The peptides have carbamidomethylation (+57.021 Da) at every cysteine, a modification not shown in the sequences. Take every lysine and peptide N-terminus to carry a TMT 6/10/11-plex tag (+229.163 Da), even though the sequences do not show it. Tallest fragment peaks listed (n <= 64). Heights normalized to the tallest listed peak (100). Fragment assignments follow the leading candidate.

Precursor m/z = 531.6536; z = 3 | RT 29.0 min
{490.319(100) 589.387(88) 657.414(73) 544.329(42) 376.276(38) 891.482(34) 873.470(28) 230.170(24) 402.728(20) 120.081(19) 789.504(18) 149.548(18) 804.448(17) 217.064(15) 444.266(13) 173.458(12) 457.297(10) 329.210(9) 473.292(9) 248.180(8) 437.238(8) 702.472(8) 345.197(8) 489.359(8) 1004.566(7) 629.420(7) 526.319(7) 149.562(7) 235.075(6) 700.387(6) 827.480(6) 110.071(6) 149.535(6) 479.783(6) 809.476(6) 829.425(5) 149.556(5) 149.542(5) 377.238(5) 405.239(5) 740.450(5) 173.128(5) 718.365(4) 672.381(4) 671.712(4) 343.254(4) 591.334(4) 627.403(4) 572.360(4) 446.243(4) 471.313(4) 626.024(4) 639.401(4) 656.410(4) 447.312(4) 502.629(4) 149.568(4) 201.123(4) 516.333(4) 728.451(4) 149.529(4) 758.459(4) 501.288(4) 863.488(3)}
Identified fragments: internal SL-CO at 173.128, internal SL at 201.123, internal M(ox)S-H2O at 217.064, cleaved tag at 230.170, internal M(ox)S at 235.075, b_1 at 343.254, y_1 at 376.276, b_2 at 457.297, y_2-NH3 at 473.292, y_2 at 490.319, a_3 at 516.333, b_3-H2O at 526.319, b_3 at 544.329, y_3-NH3 at 572.360, y_3 at 589.387, a_4 at 629.420, b_4-H2O at 639.401, b_4 at 657.414, y_4 at 702.472, b_5-CH4SO at 740.450, y_5 at 789.504, b_5 at 804.448, b_6-CH4SO at 827.480, a_6 at 863.488, b_6-H2O at 873.470, b_6 at 891.482, b_7 at 1004.566
Sequence: LNSLM(ox)SLVNK (confident, 99%)
PTMs: oxidation on M5
Molecular formula: C64[13C]8H127N15[15N]2O20S
Calculated mass: 1591.9373 Da
Protein match: 26S proteasome non-ATPase regulatory subunit 12 (PSMD12, O00232)
Location: 432-441
Observed mass: 1591.939 Da
Residues the ladder does not order: none

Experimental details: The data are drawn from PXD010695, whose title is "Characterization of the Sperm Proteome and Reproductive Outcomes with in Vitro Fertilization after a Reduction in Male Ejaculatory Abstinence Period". The origin of the sample is Homo sapiens. Conditions of this sample: material: sperm from semen; clinical group: normal. Cleaved with trypsin. Mass spectrometer: Orbitrap Fusion. Fragmentation method: HCD.